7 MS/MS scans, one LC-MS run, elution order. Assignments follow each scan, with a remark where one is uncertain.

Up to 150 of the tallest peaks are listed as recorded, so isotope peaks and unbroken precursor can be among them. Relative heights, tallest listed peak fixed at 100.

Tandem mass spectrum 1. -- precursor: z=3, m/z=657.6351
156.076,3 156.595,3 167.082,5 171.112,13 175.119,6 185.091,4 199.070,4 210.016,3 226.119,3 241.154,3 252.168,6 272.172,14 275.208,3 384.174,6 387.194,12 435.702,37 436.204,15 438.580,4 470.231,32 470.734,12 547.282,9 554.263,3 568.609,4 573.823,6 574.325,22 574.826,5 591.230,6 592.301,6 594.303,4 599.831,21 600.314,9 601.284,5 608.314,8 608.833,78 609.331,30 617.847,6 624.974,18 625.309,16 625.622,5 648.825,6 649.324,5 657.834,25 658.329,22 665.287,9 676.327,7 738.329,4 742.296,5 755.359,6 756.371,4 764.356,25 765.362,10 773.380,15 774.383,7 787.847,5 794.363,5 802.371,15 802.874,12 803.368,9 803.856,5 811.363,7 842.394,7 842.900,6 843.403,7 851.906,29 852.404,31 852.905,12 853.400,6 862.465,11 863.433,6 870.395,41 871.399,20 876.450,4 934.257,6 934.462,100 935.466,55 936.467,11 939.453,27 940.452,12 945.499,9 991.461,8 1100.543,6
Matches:
#1 AVVYRETDPS(+79.97)PEERDK: 90%
Chemical formula: C80H128N23O33P
Calculated mass: 1969.8783 Da
Precursor mass error: +2.6 ppm
Backbone bonds with an ion: 5 of 15
Identified fragments: y4+ = 547.282, y5+ = 676.327, y6+ = 773.380, y6++ = 387.194, b2+ = 171.112, b8+ = 934.462, y6-H2O+ = 755.359, y7-H3PO4+ = 842.394, y8-H3PO4+ = 939.453, y8-H3PO4++ = 470.231, y13-H3PO4++ = 802.371, y14-H3PO4++ = 851.906, b3-H2O+ = 252.168, b10-H3PO4+ = 1100.543, precursor-H3PO4+++ = 624.974, y8-H3PO4++ M+1 = 470.734, precursor-H3PO4+++ M+1 = 625.309, y6+ M+1 = 774.383, y13-H3PO4++ M+1 = 802.874, y7-H3PO4+ M+1 = 843.403, y14-H3PO4++ M+1 = 852.404, y14-H3PO4++ M+2 = 852.905, y14-H3PO4++ M+3 = 853.400, b8+ M+1 = 935.466, b8+ M+2 = 936.467, y8-H3PO4+ M+1 = 940.452

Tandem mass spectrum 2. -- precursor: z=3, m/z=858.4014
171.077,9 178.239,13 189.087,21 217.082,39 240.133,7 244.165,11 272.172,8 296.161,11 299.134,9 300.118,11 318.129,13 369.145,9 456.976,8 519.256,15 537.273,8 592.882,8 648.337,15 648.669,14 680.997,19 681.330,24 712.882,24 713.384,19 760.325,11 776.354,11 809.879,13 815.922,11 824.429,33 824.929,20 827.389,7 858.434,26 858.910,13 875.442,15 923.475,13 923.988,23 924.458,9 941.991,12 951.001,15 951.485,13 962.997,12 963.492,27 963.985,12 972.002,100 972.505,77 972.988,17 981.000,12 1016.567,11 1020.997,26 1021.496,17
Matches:
#1 SETSQPPTPGS(+79.97)PSHSPLHSGPRPR: 80%
#2 SETSQPPTPGSPSHS(+79.97)PLHSGPRPR: 5%
Identified fragments for the leading candidate: y2+ = 272.172, y9+ = 1016.567, y13++ = 712.882, y19++ = 1020.997, b2+ = 217.082, b3+ = 318.129, y16-H3PO4++ = 824.429, y18-H3PO4++ = 923.475, y19-H3PO4++ = 972.002, b3-H2O+ = 300.118, a2+ = 189.087, int(PPT) = 296.161, y13++ M+1 = 713.384, y16-H3PO4++ M+1 = 824.929, y19-H3PO4++ M+1 = 972.505, y19++ M+1 = 1021.496

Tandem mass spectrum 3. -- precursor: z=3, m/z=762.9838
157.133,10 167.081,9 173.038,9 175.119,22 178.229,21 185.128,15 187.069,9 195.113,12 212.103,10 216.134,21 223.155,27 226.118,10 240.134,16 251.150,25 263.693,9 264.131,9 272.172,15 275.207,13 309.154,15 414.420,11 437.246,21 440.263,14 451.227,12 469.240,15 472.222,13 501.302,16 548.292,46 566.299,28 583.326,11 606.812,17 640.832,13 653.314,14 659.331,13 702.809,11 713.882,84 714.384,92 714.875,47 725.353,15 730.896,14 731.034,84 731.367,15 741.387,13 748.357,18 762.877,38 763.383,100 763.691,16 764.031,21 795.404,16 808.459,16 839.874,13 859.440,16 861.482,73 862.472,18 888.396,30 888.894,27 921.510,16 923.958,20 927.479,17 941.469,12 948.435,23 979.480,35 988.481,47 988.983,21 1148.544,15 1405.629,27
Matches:
#1 AIS(+79.97)C(+57.02)PSGEPC(+57.02)SLAESDDRQK: 90%
Chemical formula: C87H144N27O39PS2
Calculated mass: 2285.9294 Da
Precursor mass error: +0.1 ppm
Backbone bonds with an ion: 7 of 19
Identified fragments: y6+ = 748.357, y8+ = 948.435, y10+ = 1148.544, y12+ = 1405.629, y15++ = 839.874, y16++ = 888.396, b2+ = 185.128, a2+ = 157.133, y16++ M+1 = 888.894

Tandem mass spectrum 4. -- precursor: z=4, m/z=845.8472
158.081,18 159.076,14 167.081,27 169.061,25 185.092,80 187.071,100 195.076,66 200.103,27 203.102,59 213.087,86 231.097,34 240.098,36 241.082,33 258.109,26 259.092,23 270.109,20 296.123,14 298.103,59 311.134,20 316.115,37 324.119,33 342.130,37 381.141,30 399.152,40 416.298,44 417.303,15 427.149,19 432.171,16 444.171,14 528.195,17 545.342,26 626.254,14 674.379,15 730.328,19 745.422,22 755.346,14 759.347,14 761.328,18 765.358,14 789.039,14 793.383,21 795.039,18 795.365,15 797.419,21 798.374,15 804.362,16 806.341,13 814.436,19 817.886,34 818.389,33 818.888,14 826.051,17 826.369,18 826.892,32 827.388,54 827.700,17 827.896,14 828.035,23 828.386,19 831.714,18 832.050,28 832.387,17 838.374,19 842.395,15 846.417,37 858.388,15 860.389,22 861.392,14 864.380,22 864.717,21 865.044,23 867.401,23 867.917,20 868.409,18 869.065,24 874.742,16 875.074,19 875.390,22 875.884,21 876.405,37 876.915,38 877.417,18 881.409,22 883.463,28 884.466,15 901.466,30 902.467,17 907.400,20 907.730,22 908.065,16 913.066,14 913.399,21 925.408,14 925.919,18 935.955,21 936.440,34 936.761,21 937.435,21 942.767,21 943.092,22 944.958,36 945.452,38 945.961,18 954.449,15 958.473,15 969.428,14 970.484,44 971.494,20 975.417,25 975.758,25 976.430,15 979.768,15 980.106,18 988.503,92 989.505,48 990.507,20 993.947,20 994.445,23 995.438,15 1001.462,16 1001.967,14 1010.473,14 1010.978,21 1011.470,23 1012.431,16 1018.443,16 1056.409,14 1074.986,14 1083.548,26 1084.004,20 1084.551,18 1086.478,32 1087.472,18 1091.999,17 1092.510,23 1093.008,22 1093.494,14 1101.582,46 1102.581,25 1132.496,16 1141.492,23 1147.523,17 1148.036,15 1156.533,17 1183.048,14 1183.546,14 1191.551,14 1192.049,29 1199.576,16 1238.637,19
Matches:
#1 ETEGEEQAQYMHVGS(+79.97)C(+57.02)QHLSSS(+79.97)AEELRK: 70%
#2 ETEGEEQAQYMHVGS(+79.97)C(+57.02)QHLSS(+79.97)SAEELRK: 15%
Identified fragments for the leading candidate: y3+ = 416.298, y4+ = 545.342, y5+ = 674.379, y6+ = 745.422, y9+ = 1086.478, y10+ = 1199.576, b2+ = 231.097, y7-H3PO4+ = 814.436, y8-H3PO4+ = 901.466, y9-H3PO4+ = 988.503, y10-H3PO4+ = 1101.582, y17-H3PO4++ = 993.947, b2-H2O+ = 213.087, b3-H2O+ = 342.130, b4-H2O+ = 399.152, b5-H2O+ = 528.195, a2+ = 203.102, int(EGE-H2O) = 298.103, int(EGE) = 316.115, int(YMH) = 432.171, int(GEEQ) = 444.171, y3+ M+1 = 417.303, y8-H3PO4+ M+1 = 902.467, y9-H3PO4+ M+1 = 989.505, y9-H3PO4+ M+2 = 990.507, y17-H3PO4++ M+1 = 994.445, y10-H3PO4+ M+1 = 1102.581

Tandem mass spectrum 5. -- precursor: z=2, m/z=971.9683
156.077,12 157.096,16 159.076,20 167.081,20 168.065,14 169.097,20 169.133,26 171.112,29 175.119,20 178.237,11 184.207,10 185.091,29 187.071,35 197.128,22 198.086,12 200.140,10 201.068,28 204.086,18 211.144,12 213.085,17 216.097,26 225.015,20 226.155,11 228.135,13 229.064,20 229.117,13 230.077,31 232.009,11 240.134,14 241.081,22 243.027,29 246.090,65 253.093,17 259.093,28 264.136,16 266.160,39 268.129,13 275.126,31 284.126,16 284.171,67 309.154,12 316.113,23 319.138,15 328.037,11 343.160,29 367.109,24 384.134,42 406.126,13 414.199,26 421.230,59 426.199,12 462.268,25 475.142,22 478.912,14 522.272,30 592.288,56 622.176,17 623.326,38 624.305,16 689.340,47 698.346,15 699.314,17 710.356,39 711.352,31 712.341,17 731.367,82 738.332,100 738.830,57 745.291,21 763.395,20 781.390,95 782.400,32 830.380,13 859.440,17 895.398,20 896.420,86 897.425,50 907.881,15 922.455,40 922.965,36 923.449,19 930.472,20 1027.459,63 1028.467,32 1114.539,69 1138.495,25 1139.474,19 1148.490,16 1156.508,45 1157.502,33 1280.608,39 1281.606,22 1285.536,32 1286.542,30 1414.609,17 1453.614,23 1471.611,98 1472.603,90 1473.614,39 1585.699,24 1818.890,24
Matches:
#1 VALPSPPS(+79.97)PSAQPGDSSLR: 98%
Chemical formula: C80H132N23O31P
Calculated mass: 1941.9197 Da
Precursor mass error: +1.2 ppm
Backbone bonds with an ion: 9 of 18
Identified fragments: y1+ = 175.119, y4+ = 462.268, y7+ = 731.367, y8+ = 859.440, y9+ = 930.472, y11+ = 1114.539, y14++ = 738.332, y16++ = 830.380, b2+ = 171.112, y12-H3PO4++ = 592.288, y13-H3PO4+ = 1280.608, y14-H3PO4++ = 689.340, y16-H3PO4++ = 781.390, y14++ M+1 = 738.830, y13-H3PO4+ M+1 = 1281.606

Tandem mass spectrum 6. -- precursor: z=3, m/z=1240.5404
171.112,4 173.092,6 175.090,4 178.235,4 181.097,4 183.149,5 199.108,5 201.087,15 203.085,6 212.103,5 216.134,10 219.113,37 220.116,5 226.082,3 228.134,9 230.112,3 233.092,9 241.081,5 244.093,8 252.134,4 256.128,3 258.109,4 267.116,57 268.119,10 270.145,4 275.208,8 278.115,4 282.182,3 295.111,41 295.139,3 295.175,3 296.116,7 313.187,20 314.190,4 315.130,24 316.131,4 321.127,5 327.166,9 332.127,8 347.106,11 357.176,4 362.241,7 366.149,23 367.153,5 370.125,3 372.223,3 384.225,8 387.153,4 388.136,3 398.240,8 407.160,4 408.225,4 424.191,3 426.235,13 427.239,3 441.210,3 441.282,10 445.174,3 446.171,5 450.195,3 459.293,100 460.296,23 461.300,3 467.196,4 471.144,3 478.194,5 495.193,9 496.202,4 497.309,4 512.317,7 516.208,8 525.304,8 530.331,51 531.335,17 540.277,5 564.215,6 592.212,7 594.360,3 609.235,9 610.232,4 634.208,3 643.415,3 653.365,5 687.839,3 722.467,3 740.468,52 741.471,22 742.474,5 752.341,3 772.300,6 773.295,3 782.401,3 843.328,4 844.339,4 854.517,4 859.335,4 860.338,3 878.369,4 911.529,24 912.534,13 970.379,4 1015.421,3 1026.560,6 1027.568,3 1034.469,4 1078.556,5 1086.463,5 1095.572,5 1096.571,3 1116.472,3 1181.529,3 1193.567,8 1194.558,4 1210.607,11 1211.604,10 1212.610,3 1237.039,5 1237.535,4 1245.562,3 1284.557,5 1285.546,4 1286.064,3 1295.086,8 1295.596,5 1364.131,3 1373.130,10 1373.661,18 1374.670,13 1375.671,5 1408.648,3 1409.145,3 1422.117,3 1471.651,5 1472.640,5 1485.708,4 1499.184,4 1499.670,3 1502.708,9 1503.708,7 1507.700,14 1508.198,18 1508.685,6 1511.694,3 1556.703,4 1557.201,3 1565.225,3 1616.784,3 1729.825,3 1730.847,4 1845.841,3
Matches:
#1 YMAENPTAGVVQEEEEDNLEYDS(+79.97)DGNPIAPSKK: 99%
Chemical formula: C154H236N39O64PS
Calculated mass: 3718.5870 Da
Precursor mass error: +3.3 ppm
Backbone bonds with an ion: 17 of 32
Identified fragments: y2+ = 275.208, y3+ = 362.241, y4+ = 459.293, y5+ = 530.331, y6+ = 643.415, y7+ = 740.468, y8+ = 854.517, y9+ = 911.529, y10+ = 1026.560, y11+ = 1193.567, y13+ = 1471.651, b2+ = 295.111, b3+ = 366.149, b4+ = 495.193, b5+ = 609.235, b8+ = 878.369, b10+ = 1034.469, y4-H2O+ = 441.282, y5-H2O+ = 512.317, y11-H3PO4+ = 1095.572, y12-H3PO4+ = 1210.607, y13-H3PO4+ = 1373.661, y14-H3PO4+ = 1502.708, b5-NH3+ = 592.212, a2+ = 267.116, a4+ = 467.196, int(PT-CO) = 171.112, int(TA) = 173.092, int(MA-CO) = 175.090, int(PT-H2O) = 181.097, int(PT) = 199.108, int(AE) = 201.087, int(MA) = 203.085, int(NP) = 212.103, int(SK) = 216.134, int(EN-H2O) = 226.082, int(VQ) = 228.134, int(TAG) = 230.112, int(EN) = 244.093, int(PTA-H2O) = 252.134, int(APS) = 256.128, int(QE) = 258.109, int(PTA) = 270.145, int(PIA) = 282.182, int(PSK-H2O) = 295.175, int(PSK) = 313.187, int(AEN) = 315.130, int(PTAG) = 327.166, int(MAE) = 332.127, int(VQE) = 357.176, int(EEE-H2O) = 370.125, int(GVVQ) = 384.225, int(QEE) = 387.153, int(EEE) = 388.136, int(PTAGV) = 426.235, int(MAEN) = 446.171, int(PTAGVV) = 525.304, int(PIAPSK) = 594.360, a2+ M+1 = 268.119, b2+ M+1 = 296.116, int(PSK) M+1 = 314.190, int(AEN) M+1 = 316.131, b3+ M+1 = 367.153, int(PTAGV) M+1 = 427.239, y4+ M+1 = 460.296, y4+ M+2 = 461.300, y5+ M+1 = 531.335, b5+ M+1 = 610.232, y7+ M+1 = 741.471, y7+ M+2 = 742.474, y9+ M+1 = 912.534, y10+ M+1 = 1027.568, y11-H3PO4+ M+1 = 1096.571, y12-H3PO4+ M+1 = 1211.604, y12-H3PO4+ M+2 = 1212.610, y13-H3PO4+ M+1 = 1374.670, y13-H3PO4+ M+2 = 1375.671, y14-H3PO4+ M+1 = 1503.708

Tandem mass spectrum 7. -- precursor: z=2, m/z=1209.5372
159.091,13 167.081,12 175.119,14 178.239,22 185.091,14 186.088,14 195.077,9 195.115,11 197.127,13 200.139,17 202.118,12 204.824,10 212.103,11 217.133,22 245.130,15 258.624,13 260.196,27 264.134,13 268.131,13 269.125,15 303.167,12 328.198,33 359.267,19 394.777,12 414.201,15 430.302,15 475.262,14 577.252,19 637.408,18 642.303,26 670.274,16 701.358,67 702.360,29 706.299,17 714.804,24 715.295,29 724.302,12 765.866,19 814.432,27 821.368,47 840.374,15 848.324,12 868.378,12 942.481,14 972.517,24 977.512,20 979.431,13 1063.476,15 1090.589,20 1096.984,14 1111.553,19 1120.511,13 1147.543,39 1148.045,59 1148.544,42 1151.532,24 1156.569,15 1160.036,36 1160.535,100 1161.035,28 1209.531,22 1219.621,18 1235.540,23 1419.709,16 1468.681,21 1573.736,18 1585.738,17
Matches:
#1 AKQPVIGDQNS(+79.97)DS(+79.97)DEMLAVLK: 90%
Chemical formula: C95H162N26O41P2S
Calculated mass: 2417.0587 Da
Precursor mass error: +0.5 ppm
Backbone bonds with an ion: 6 of 20
Identified fragments: y2+ = 260.196, y3+ = 359.267, y4+ = 430.302, b2+ = 200.139, b3+ = 328.198, b6+ = 637.408, precursor-H3PO4++ = 1160.535, precursor++ = 1209.531, precursor-H3PO4++ M+1 = 1161.035

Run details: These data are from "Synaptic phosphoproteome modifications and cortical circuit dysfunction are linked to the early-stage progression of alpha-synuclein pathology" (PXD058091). The sample originates from Mus musculus. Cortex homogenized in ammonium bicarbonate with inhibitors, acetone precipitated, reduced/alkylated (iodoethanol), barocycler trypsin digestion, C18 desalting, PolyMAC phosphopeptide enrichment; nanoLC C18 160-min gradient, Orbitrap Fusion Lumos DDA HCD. Proteolysis was carried out with trypsin. Instrument = Orbitrap Fusion Lumos; fragmentation = HCD.